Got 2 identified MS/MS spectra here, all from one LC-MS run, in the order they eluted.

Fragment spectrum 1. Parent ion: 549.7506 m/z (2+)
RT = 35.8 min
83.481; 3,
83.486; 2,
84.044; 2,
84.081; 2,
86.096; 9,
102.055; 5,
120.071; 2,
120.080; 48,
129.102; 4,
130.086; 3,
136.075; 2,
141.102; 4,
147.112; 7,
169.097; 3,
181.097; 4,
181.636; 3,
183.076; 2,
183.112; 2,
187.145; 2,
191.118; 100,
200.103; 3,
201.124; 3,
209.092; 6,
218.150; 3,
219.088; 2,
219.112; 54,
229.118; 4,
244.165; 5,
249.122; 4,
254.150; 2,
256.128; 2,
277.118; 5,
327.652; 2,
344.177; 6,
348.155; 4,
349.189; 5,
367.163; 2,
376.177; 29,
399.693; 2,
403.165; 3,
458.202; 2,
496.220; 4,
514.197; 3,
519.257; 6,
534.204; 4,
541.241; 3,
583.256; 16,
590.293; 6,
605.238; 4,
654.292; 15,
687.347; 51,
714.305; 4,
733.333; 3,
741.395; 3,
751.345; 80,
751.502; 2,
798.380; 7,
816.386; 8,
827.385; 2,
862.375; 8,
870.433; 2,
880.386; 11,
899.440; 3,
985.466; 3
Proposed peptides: {"AFEPASM[Oxidation]MAK": "95%"}
Termini: one end was not made by the enzyme; Residues the ladder does not order: A1-F2
Annotated peaks: 84.044 E-H2O immonium, 84.081 K-NH3 immonium, 102.055 E immonium, 120.080 F immonium, 129.102 y1-H2O, 130.086 y1-NH3, 141.102 internal-PA-CO, 147.112 y1, 169.097 internal-PA, 191.118 a2, 201.124 y2-NH3, 218.150 y2, 219.112 b2, 249.122 internal-FE-CO, 256.128 internal-PAS, 277.118 internal-FE, 327.652 y6++, 344.177 y7-CH4SO++, 348.155 b3, 349.189 y3, 376.177 y7++, 403.165 internal-PASM[Oxidation], 496.220 y4, 519.257 y5-CH4SO, 534.204 internal-PASM[Oxidation]M, 541.241 parent-NH3++, 583.256 y5, 590.293 y6-CH4SO, 605.238 internal-PASM[Oxidation]MA, 654.292 y6, 687.347 y7-CH4SO, 733.333 y7-H2O, 751.345 y7, 816.386 y8-CH4SO, 862.375 y8-H2O, 880.386 y8

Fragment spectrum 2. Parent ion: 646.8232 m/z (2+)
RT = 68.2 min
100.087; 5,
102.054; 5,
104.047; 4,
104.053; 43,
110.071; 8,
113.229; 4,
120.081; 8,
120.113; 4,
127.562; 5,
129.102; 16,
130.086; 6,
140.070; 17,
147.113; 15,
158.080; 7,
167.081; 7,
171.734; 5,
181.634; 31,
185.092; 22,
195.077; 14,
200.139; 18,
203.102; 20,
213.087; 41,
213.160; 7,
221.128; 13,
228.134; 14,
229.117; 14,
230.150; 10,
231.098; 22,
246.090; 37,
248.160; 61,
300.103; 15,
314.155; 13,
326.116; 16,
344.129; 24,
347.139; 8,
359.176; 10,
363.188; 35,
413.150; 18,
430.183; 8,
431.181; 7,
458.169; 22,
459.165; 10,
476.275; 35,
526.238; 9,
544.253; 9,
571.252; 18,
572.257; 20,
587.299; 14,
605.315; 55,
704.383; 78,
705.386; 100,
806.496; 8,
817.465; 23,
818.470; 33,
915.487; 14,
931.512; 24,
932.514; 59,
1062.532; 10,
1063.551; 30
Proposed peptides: {"ETMNIVELDTK": "99%"}
Termini: one end was not made by the enzyme; Residues the ladder does not order: E1-T2
Annotated peaks: 102.054 a1, 104.053 M immonium, 129.102 y1-H2O, 130.086 y1-NH3, 147.113 y1, 200.139 internal-NI-CO, 203.102 a2, 213.087 b2-H2O, 213.160 internal-IV, 228.134 internal-NI, 229.117 internal-VE, 230.150 y2-H2O, 231.098 b2, 246.090 internal-MN, 248.160 y2, 344.129 b3-H2O, 347.139 internal-TMN, 359.176 internal-MNI, 363.188 y3, 458.169 b4-H2O, 476.275 y4, 571.252 b5-H2O, 587.299 y5-H2O, 605.315 y5, 704.383 y6, 817.465 y7, 931.512 y8

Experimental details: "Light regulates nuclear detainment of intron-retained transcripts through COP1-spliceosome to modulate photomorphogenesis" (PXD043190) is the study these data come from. Species sampled: Arabidopsis thaliana. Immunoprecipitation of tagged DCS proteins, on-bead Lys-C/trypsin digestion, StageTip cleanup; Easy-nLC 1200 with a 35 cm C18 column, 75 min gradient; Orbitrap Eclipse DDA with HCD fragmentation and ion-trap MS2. Conditions of this sample: genotype: DCS1 overexpression (YFP tag); treatment: immunoprecipitation bait DCS1 (YFP tag). The sample was digested using trypsin. These are HCD spectra.